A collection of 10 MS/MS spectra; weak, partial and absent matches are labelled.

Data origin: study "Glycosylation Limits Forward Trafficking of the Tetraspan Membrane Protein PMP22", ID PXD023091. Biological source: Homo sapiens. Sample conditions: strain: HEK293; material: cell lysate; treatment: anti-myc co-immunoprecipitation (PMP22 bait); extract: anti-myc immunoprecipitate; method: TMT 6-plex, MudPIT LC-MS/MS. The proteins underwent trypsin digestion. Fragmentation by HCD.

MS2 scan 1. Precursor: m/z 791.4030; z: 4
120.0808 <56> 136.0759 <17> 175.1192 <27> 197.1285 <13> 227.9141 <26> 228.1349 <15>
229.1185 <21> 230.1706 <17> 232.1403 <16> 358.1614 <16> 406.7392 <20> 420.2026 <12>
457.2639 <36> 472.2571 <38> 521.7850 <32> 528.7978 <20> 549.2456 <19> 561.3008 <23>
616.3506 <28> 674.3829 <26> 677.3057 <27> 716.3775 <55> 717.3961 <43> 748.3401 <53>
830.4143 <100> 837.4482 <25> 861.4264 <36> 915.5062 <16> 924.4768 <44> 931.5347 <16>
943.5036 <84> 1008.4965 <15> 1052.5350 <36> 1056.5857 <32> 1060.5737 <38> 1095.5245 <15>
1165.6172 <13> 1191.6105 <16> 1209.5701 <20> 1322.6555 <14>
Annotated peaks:
175.1192  y1
420.2026  y3
549.2456  y4
677.3057  y5
748.3401  y6
861.4264  y7
1008.4965  y8
1095.5245  y9
1209.5701  y10
1322.6555  y11
716.3775  b5
830.4143  b6
943.5036  b7
1056.5857  b8
915.5062  a7
228.1349  internal NL
229.1185  internal VE
358.1614  internal VEE
120.0808  imm F
230.1706  whole tag
Peptide call: [TMT6plex]-LNSGDNLIVEEAVQELNSFLAQENMR
Match probability: 99%
Not ruled out: none in contention
Modified residues: a TMT 6/10/11-plex tag on the N-terminus
Precursor error: -1.2 ppm
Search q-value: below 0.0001
Species: Homo sapiens

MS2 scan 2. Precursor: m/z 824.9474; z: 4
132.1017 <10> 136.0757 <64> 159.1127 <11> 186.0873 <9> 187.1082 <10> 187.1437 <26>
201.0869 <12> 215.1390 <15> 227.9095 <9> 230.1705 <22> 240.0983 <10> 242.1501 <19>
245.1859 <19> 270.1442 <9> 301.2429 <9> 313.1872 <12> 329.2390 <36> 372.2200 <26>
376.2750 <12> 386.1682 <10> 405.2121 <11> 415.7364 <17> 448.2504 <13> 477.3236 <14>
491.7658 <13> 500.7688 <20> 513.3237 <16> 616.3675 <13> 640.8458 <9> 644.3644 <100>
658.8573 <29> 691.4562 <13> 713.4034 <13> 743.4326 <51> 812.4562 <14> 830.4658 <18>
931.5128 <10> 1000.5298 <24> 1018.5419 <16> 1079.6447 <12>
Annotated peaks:
132.1017  y1
245.1859  y2
329.2390  b1
513.3237  b3
644.3644  b4
743.4326  b5
830.4658  b6
931.5128  b7
1018.5419  b8
812.4562  b6-H2O
1000.5298  b8-H2O
301.2429  a1
616.3675  a4
159.1127  internal VS-CO
186.0873  internal NA
187.1082  internal VS
187.1437  internal TL-CO
201.0869  internal AE
215.1390  internal TL
242.1501  internal LQ
313.1872  internal ALQ
386.1682  internal NAEA
405.2121  internal LQY
136.0757  imm Y
230.1705  whole tag
Peptide call: [TMT6plex]-VPSMVSTSLNAEALQYLQGYLQAASVTLL
Match probability: 90%
Not ruled out: none in contention
Modified residues: a TMT 6/10/11-plex tag on the N-terminus
Precursor error: +0.9 ppm
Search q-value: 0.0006
Species: Homo sapiens

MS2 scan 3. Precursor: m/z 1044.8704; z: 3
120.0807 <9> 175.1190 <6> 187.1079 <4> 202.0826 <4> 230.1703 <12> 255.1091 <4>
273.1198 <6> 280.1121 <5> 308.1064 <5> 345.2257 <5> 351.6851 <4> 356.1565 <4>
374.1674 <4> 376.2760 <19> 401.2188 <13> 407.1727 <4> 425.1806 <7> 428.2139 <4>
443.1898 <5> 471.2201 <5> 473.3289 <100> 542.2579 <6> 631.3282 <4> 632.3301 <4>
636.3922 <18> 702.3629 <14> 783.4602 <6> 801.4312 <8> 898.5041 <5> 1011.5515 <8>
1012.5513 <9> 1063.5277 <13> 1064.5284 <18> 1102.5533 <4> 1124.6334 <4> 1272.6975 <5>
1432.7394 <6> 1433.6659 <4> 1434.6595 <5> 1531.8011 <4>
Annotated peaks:
175.1190  y1
345.2257  y3
631.3282  b4
702.3629  b5
801.4312  b6
1063.5277  b8
120.0807  imm F
230.1703  whole tag
Peptide call: [TMT6plex]-SEANAVFDILAVLQSEDQEEIQEAVR
Match probability: 60%
Not ruled out: anything else 40%

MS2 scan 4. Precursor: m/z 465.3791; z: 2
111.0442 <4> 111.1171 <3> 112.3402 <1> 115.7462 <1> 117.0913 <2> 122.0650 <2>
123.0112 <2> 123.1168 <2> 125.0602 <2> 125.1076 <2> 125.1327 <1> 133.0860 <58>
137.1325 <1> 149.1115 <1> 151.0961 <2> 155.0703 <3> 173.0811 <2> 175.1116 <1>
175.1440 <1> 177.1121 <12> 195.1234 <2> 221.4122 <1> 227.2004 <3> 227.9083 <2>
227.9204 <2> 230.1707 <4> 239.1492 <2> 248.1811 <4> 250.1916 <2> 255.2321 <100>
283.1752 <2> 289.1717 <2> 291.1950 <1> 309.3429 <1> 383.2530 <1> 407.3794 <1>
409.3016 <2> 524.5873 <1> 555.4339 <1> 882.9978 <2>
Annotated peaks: no assignments
Peptide call: unknown

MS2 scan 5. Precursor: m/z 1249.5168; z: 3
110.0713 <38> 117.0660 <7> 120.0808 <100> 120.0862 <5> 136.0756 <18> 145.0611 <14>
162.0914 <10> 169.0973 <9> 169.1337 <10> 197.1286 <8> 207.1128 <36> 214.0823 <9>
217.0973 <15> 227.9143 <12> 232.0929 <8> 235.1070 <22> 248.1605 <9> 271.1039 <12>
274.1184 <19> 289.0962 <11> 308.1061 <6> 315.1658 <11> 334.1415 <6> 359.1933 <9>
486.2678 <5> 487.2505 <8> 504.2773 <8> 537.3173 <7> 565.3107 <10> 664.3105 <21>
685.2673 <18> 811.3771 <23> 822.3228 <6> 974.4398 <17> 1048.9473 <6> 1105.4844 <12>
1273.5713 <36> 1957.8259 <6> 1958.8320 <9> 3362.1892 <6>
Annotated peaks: no assignments
Peptide call: unassigned

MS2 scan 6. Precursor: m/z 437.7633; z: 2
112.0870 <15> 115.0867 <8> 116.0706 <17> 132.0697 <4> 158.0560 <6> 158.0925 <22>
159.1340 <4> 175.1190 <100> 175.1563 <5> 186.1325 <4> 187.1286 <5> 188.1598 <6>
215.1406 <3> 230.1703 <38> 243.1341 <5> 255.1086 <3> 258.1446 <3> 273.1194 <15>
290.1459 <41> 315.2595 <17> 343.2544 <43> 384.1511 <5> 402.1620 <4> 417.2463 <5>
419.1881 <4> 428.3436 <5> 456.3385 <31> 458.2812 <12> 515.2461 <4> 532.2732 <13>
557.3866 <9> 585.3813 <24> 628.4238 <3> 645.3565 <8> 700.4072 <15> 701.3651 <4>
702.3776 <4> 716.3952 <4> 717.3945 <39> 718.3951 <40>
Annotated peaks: no assignments
Peptide call: unassigned

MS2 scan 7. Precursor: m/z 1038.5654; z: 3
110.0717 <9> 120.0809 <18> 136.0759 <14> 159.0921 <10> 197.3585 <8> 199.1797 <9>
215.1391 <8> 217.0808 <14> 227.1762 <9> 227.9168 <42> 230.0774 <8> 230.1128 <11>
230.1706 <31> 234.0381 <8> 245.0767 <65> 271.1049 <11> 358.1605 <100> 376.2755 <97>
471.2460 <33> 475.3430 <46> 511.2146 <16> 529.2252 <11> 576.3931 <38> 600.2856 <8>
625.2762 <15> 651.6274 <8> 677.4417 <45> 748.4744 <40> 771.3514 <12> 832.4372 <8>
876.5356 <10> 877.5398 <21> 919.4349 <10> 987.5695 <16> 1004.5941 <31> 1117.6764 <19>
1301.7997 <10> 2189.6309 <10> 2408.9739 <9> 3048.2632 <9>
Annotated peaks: no assignments
Peptide call: unknown

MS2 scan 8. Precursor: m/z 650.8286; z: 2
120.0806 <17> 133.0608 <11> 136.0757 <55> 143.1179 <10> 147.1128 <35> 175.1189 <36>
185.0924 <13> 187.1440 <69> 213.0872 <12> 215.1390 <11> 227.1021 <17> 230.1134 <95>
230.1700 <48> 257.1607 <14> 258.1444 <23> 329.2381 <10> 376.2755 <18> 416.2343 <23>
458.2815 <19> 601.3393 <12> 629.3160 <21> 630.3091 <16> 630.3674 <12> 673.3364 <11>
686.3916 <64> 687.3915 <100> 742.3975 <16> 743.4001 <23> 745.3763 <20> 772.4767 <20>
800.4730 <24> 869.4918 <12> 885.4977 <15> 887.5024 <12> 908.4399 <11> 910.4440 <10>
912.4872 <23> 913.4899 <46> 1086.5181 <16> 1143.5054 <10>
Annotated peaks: no assignments
Peptide call: unknown

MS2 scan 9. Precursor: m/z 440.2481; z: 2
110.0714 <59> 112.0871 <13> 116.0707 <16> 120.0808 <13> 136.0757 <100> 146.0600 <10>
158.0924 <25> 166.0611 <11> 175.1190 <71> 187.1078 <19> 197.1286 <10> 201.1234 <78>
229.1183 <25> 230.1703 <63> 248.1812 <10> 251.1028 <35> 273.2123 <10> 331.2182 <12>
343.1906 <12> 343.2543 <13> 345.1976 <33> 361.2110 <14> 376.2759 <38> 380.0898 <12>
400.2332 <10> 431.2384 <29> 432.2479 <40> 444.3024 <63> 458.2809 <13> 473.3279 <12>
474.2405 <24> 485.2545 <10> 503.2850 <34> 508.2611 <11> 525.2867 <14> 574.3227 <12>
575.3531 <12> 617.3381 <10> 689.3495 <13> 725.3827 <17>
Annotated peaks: no assignments
Peptide call: unidentified

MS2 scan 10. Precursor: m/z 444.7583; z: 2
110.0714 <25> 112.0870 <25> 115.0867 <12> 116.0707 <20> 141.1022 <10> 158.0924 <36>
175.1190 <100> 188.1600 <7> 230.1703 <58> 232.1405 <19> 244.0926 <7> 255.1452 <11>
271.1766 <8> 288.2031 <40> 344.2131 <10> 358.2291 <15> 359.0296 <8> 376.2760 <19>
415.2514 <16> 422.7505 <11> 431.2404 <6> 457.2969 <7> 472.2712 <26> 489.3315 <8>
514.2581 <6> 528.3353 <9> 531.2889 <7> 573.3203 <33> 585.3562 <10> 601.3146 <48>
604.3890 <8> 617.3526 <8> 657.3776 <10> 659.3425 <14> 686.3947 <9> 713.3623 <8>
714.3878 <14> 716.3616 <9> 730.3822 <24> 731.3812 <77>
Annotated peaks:
175.1190  y1
531.2889  y5
358.2291  b2
415.2514  b3
528.3353  b4
585.3562  b5
158.0924  y1-NH3
514.2581  y5-NH3
112.0870  imm R-NH3
230.1703  whole tag
Peptide call: [TMT6plex]-GAGIGER
Match probability: 40%
Not ruled out: [TMT6plex]-GAGLGER 40%; anything else 20%
Leucine and isoleucine cannot be told apart here.